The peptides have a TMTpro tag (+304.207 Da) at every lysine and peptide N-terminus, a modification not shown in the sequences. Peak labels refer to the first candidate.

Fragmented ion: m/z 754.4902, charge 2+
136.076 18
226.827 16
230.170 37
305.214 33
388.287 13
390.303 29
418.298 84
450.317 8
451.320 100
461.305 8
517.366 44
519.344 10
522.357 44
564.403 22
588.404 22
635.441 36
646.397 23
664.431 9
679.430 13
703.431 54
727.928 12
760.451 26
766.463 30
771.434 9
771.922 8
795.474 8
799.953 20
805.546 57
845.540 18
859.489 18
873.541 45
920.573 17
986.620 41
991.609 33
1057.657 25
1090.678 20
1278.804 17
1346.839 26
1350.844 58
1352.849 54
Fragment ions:
y1 +K: 451.320
y2 +A: 522.357
y3 +L: 635.441
y5 +GL: 805.546
y6 +D: 920.573
y7 +A: 991.609
y8 +V: 1090.678
b1 +L: 418.298
b2 +V: 517.366
b3 +A: 588.404
b4 +D: 703.431
b5 +G: 760.451
b6 +L: 873.541
b7 +L: 986.620
b8 +A: 1057.657
a1: 390.303
a6: 845.540
whole tag: 305.214
First choice: LVADGLLAK
ID confidence: 99%
Alternatives: -
PTMs: only the fixed ones
Theoretical neutral mass: 1506.9631 Da
Precursor error: +1.8 ppm
Explained intensity: 62%
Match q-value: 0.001

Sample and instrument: The proteins underwent trypsin digestion. Data acquired on Orbitrap Fusion Lumos.